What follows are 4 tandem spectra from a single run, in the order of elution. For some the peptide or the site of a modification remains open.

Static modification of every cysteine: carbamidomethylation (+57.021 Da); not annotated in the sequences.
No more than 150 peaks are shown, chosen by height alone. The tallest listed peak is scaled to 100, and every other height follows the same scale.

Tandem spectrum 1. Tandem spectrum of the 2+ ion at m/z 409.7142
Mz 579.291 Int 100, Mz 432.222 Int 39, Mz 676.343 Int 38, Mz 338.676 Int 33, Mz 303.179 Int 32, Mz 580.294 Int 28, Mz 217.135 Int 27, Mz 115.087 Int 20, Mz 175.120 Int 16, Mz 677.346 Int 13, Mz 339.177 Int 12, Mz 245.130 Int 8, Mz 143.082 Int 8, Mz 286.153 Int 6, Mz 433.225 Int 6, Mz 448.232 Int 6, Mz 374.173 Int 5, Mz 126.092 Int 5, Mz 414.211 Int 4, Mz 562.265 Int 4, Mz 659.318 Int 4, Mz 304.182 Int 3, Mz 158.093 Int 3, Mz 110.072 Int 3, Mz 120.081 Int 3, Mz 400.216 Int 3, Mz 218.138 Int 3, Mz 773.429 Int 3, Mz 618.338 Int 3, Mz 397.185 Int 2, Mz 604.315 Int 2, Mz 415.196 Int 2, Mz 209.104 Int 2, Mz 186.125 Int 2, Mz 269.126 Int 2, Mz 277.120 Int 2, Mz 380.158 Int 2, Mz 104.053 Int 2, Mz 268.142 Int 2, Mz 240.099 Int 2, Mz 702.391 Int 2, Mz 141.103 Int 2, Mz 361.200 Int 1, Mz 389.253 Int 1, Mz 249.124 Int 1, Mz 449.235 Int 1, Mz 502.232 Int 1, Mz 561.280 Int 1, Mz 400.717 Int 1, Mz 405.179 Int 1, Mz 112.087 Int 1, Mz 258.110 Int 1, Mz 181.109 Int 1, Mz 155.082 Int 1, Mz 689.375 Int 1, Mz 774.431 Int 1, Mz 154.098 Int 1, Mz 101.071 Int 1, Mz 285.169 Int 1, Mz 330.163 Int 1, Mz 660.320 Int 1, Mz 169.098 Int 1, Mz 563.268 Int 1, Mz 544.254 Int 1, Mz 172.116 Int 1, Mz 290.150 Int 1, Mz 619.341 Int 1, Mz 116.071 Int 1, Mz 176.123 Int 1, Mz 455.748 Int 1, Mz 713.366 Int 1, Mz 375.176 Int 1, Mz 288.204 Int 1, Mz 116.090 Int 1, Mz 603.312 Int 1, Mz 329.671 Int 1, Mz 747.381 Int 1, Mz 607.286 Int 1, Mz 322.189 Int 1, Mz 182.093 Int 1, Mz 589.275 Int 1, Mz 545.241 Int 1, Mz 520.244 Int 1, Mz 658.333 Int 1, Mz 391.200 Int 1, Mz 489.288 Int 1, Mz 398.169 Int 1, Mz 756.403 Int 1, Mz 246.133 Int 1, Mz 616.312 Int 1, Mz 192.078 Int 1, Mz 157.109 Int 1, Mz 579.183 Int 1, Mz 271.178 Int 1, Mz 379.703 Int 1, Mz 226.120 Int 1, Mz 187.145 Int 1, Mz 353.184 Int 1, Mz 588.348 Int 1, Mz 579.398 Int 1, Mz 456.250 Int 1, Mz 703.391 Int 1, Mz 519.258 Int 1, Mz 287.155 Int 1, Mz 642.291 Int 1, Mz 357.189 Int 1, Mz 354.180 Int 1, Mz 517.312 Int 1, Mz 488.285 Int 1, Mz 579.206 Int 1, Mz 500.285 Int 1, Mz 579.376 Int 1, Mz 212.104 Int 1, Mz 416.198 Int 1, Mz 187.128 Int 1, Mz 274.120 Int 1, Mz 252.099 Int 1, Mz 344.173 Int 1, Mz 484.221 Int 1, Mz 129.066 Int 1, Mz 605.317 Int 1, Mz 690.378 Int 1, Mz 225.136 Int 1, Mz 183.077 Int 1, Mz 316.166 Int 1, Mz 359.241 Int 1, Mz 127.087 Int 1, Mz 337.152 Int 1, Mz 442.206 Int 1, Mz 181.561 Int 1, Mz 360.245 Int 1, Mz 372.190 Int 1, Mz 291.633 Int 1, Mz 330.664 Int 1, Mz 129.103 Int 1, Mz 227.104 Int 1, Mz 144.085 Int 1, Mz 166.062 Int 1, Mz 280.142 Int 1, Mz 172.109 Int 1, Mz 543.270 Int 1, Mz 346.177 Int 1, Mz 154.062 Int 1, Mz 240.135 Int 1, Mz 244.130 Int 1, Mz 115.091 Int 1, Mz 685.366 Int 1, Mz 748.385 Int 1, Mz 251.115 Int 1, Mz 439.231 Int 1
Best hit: AAPFEQR, fairly high
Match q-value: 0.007
Fragment ions: 579.291 is y4; 432.222 is y3; 676.343 is y5; 338.676 is y5^2+; 303.179 is y2; 580.294 is y4 isotope; 217.135 is int PF-CO; 115.087 is a2; 175.120 is y1; 677.346 is y5 isotope; 339.177 is y5^2+ isotope; 245.130 is int PF; 143.082 is b2; 286.153 is y2-NH3; 433.225 is y3 isotope; 374.173 is int PFE; 414.211 is y3-H2O; 562.265 is y4-NH3; 659.318 is y5-NH3; 304.182 is y2 isotope; 158.093 is y1-NH3; 120.081 is imm. F; 218.138 is int PF-CO isotope; 415.196 is y3-NH3; 277.120 is int FE; 240.099 is int EQ-H2O; 141.103 is int AP-CO; 249.124 is int FE-CO; 502.232 is int PFEQ; 561.280 is y4-H2O; 405.179 is int FEQ; 112.087 is imm. R-NH3; 258.110 is int EQ; 101.071 is imm. Q; 285.169 is y2-H2O; 330.163 is y5-NH3^2+; 660.320 is y5-NH3 isotope; 169.098 is int AP; 563.268 is y4-NH3 isotope; 290.150 is y4^2+; 176.123 is y1 isotope; 375.176 is int PFE isotope; 116.090 is a2 isotope; 329.671 is y5-H2O^2+; 747.381 is y6; 658.333 is y5-H2O; 246.133 is int PF isotope; 157.109 is y1-H2O; 287.155 is y2-NH3 isotope; 416.198 is y3-NH3 isotope; 316.166 is int APF; 330.664 is y5-NH3^2+ isotope; 144.085 is b2 isotope; 240.135 is b3; 748.385 is y6 isotope
Likely interfering peptide: MLAHANAQTIR (3+, m/z 409.22): 288.204 is y2; 389.253 is y3; 517.312 is y4; 588.348 is y5; 702.391 is y6; 773.429 is y7

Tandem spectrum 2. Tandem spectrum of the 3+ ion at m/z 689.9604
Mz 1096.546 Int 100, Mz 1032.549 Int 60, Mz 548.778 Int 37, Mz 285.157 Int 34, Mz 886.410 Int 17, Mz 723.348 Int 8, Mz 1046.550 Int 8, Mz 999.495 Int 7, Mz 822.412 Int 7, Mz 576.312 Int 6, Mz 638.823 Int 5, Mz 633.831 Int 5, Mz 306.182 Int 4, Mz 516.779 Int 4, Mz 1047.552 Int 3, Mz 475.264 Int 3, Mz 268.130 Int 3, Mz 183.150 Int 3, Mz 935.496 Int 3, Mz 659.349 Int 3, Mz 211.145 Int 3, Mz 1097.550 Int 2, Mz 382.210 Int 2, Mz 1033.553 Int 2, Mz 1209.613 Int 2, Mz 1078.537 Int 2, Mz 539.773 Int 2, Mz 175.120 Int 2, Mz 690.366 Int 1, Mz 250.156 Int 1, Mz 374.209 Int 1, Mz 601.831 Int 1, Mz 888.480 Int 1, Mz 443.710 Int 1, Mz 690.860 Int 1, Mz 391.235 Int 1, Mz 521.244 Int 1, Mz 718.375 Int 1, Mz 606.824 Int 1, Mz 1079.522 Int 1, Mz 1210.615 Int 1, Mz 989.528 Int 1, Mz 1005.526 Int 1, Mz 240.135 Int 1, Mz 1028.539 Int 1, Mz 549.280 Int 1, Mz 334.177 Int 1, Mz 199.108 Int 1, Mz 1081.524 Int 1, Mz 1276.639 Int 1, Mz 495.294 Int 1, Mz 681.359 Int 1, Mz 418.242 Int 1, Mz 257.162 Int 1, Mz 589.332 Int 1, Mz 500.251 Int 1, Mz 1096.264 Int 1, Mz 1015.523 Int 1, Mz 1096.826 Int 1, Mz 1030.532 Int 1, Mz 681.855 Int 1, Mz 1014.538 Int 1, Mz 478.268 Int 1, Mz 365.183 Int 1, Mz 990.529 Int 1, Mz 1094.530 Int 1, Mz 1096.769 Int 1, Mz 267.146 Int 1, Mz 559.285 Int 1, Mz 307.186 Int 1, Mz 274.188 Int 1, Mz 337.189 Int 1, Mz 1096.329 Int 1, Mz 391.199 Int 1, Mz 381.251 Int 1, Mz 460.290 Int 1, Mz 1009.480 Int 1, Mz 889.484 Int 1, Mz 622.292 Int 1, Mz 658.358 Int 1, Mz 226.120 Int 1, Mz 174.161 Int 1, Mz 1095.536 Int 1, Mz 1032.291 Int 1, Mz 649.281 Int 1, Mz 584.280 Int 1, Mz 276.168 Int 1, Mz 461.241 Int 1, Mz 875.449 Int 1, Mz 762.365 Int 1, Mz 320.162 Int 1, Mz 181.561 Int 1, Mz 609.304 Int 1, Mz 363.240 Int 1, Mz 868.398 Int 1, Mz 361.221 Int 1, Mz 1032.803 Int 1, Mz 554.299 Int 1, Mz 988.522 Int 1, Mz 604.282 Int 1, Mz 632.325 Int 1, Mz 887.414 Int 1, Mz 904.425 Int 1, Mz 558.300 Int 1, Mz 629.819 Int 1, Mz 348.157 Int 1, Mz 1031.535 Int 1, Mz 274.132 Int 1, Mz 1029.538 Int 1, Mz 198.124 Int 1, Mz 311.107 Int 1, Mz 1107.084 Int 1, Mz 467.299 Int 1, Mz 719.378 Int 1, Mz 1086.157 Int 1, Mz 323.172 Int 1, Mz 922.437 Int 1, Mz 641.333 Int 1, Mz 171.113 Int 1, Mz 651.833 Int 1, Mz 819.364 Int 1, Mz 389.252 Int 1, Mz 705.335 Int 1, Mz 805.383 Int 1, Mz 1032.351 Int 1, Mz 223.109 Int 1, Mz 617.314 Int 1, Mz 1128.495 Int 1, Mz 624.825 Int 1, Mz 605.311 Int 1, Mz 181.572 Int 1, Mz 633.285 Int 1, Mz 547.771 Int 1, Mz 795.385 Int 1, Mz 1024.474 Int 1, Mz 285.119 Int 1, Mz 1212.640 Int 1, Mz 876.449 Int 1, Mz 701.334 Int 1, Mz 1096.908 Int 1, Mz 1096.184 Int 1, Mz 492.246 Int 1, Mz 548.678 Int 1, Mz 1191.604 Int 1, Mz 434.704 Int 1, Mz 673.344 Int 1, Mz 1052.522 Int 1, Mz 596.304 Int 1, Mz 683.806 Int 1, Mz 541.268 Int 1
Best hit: NDNSGDVTHDNEFYK(ac)DR, very low
Fragment ions: 175.120 is y1; 819.364 is y13^2+; 1128.495 is y8; 605.311 is y4-H2O; 633.285 is y9^2+; 683.806 is y10^2+

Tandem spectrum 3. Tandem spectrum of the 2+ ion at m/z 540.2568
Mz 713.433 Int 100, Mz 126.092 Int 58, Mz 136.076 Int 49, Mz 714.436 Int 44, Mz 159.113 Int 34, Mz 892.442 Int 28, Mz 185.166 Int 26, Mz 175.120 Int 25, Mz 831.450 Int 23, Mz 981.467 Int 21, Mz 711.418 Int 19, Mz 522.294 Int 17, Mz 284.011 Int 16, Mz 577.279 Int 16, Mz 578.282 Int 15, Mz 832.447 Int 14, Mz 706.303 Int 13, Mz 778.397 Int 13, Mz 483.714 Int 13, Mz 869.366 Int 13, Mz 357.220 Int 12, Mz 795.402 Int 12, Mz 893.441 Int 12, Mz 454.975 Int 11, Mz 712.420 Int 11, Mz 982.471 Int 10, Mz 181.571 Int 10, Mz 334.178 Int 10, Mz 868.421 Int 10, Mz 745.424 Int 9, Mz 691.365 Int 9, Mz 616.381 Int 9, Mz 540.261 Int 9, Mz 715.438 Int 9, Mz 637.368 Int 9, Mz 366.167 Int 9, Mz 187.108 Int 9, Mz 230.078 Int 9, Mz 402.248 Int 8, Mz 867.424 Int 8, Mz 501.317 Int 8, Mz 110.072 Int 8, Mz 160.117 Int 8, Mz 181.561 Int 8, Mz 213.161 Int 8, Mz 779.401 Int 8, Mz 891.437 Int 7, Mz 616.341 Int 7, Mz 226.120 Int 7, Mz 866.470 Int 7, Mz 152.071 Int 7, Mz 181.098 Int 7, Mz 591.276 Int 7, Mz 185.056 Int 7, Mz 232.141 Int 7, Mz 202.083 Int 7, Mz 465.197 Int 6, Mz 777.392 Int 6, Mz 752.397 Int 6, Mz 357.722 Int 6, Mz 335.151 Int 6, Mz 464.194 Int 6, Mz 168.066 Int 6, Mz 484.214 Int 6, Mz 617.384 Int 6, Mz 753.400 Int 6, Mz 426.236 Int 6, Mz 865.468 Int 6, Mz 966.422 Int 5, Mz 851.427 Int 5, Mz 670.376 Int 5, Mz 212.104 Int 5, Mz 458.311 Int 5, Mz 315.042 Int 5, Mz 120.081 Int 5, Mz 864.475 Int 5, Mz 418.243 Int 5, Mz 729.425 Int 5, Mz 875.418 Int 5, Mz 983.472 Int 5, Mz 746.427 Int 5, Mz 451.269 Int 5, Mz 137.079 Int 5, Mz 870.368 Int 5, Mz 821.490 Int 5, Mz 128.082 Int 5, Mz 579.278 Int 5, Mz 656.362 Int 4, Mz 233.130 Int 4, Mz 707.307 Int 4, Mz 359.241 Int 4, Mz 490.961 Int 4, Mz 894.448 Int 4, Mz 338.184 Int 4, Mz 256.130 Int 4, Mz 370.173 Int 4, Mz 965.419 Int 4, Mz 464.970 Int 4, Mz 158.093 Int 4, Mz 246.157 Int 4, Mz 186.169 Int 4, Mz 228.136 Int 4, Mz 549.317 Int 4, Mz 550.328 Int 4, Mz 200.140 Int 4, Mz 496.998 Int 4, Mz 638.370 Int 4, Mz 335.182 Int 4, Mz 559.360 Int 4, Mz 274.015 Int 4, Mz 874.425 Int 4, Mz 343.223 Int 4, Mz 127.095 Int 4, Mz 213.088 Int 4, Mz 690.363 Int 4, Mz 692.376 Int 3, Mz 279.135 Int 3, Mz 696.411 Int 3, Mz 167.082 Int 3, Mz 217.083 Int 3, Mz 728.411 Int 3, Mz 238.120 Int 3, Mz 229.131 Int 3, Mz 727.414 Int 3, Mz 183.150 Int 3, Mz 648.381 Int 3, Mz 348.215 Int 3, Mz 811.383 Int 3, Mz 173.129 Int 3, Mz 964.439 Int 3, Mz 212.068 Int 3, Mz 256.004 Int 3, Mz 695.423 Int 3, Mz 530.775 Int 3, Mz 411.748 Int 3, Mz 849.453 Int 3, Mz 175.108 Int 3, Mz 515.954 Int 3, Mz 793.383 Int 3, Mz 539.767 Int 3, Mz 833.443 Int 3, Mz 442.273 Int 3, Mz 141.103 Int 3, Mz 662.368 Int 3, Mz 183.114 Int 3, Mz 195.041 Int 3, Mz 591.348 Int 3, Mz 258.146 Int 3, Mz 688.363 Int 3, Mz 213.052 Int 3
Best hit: no confident match
A peptide near this m/z would explain some peaks: SVNSLIECR (2+, m/z 539.28): 175.120 is y1; 187.108 is b2; 335.151 is y2; 464.194 is y3; 577.279 is y4; 690.363 is y5; 777.392 is y6; 891.437 is y7

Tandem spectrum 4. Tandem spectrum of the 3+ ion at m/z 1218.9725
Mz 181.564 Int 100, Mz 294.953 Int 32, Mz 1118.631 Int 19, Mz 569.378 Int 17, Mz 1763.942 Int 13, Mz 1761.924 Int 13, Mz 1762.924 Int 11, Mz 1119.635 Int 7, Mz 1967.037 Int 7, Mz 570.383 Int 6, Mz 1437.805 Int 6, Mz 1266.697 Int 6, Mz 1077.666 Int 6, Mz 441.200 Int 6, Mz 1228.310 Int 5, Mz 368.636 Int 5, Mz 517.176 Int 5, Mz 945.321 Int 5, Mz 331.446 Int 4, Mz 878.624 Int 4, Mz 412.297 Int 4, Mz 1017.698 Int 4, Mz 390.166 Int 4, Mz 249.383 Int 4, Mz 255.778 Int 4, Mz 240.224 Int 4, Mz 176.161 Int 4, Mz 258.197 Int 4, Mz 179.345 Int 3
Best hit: no confident match

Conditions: The biological source of the sample is Saccharomyces cerevisiae. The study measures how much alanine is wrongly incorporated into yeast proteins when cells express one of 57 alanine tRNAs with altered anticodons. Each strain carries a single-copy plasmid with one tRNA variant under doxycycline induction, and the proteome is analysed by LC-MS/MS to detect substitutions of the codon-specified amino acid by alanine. Proteins were proteolysed with trypsin. Spectra were acquired by HCD fragmentation; the instrument was Orbitrap Eclipse.